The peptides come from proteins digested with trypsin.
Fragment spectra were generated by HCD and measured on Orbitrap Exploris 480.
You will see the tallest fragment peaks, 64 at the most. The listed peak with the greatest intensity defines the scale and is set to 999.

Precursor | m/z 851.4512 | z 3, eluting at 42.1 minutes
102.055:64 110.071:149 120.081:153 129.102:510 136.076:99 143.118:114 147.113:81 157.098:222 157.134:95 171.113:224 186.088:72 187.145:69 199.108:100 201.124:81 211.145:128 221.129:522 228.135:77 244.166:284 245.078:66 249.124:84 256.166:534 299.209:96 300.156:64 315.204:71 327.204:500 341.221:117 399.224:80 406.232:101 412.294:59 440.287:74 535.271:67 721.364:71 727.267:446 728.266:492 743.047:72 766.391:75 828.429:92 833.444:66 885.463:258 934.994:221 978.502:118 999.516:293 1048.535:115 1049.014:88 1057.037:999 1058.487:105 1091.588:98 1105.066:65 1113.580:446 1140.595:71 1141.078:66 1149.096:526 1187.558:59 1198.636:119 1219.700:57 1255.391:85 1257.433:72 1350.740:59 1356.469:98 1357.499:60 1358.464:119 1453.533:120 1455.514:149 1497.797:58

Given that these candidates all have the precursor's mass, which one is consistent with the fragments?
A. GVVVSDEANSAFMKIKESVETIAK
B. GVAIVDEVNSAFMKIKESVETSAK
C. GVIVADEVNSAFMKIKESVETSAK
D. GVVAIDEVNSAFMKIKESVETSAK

The answer is D.

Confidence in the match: 0.99
Fragment matches: imm(E) at 102.055; imm(F) at 120.081; a2 at 129.102; int VA-CO at 143.118; y1 at 147.113; b2 at 157.098; int VA at 171.113; y2-NH3 at 201.124; int DE at 245.078; b3 at 256.166; a4 at 299.209; int AID at 300.156; b4 at 327.204; int VAID at 399.224; y4 at 406.232; a5 at 412.294; b5 at 440.287; y5 at 535.271; y7 at 721.364; y21 3+ at 766.391; y15 2+ at 828.429; y16 2+ at 885.463; y17 2+ at 934.994; y9 at 978.502; y18 2+ at 999.516; y19-NH3 2+ at 1048.535; y19 2+ at 1057.037; y10 at 1091.588; y20-NH3 2+ at 1105.066; y20 2+ at 1113.580; y21-NH3 2+ at 1140.595; y21 2+ at 1149.096; y22 2+ at 1198.636; y11 at 1219.700; y12 at 1350.740; y13 at 1497.797